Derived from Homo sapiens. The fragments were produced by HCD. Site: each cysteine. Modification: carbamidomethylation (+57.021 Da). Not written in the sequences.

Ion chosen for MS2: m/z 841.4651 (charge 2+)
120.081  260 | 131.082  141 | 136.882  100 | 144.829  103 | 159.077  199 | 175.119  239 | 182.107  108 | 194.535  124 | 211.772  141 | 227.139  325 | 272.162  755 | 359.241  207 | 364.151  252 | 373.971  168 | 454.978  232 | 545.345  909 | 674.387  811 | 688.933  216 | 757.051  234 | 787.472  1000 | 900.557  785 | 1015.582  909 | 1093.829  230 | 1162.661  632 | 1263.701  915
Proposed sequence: SALFTFDLIESVLAR
How sure: firm, 99%
Molecular formula: C78H124N18O23; Share of listed intensity explained: 80%; Bonds covered: 11 of 14; Protein match: Glomulin (GLMN, Q92990); Location: 560-574
What each peak is:
mz,ion
120.081,Imm-F
131.082,a2
159.077,b2
175.119,y1
272.162,b3
359.241,y3
364.151,int. TFD
545.345,y5
674.387,y6
787.472,y7
900.557,y8
1015.582,y9
1162.661,y10
1263.701,y11